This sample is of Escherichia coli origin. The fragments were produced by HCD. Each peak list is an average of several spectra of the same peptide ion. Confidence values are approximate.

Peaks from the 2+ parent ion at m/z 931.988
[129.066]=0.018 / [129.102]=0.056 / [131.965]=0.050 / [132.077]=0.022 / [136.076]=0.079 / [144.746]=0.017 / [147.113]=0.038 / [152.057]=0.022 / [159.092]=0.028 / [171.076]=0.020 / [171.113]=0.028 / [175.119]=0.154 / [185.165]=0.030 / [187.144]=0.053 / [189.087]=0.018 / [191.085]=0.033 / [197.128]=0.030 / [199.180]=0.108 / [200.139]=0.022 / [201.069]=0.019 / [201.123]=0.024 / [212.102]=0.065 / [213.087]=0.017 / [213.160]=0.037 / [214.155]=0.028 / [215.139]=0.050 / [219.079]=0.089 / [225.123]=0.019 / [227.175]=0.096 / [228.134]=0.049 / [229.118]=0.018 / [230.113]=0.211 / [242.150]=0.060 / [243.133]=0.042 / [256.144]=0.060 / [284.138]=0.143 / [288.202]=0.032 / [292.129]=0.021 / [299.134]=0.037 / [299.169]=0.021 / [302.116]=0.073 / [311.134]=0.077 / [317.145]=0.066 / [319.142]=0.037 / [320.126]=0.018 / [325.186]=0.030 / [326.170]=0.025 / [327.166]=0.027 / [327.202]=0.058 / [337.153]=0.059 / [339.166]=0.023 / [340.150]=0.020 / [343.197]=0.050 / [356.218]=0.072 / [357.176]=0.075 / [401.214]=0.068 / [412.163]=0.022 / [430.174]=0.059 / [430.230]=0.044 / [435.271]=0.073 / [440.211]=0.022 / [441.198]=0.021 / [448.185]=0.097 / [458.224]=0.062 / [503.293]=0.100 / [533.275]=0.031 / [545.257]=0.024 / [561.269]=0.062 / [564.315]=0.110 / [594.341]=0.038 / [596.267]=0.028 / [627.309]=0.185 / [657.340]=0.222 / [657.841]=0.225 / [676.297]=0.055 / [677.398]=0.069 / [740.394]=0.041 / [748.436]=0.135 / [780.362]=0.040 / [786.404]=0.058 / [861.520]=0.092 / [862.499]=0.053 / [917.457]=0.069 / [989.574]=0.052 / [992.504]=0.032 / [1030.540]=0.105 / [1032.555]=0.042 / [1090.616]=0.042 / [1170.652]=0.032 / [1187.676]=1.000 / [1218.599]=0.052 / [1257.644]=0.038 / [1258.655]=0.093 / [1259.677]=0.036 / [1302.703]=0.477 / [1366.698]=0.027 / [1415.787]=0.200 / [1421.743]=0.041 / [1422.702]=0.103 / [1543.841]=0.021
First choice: MSTQLDPTQLAIEFLR
Probability correct: 99%
Molecular formula: C82H135N21O26S; Monoisotopic mass: 1861.9608 Da; Bonds covered: 14 of 15; Protein match: Uncharacterized protein YdiH (ydiH, P64476); Protein positions: 1-16; Organism: Escherichia coli; Residues whose order the peaks leave open: M1-S2
Assigned peaks: 171.076 int. ST-18 | 175.119 y(1) | 189.087 int. ST | 191.085 a(2) | 201.069 b(2)-18 | 201.123 int. LD-28 | 212.102 int. TQ-18 | 213.087 int. DP | 214.155 int. QL-28 | 215.139 int. IE-28 | 219.079 b(2) | 225.123 int. IE-18 | 229.118 int. LD | 230.113 int. TQ | 242.150 int. QL | 243.133 int. IE | 288.202 y(2) | 292.129 a(3) | 299.134 int. STQ-18 | 302.116 b(3)-18 | 317.145 int. STQ | 320.126 b(3) | 325.186 int. TQL-18 | 326.170 int. LDP | 327.166 int. PTQ | 343.197 int. TQL | 357.176 int. QLD | 430.174 b(4)-18 | 430.230 int. STQL | 435.271 y(3) | 448.185 b(4) | 458.224 int. TQLD | 503.293 int. IEFL | 533.275 a(5) | 561.269 b(5) | 564.315 y(4) | 594.341 y(10)^2+ | 676.297 b(6) | 677.398 y(5) | 748.436 y(6) | 861.520 y(7) | 989.574 y(8) | 1090.616 y(9) | 1170.652 y(10)-17 | 1187.676 y(10) | 1302.703 y(11) | 1415.787 y(12) | 1543.841 y(13)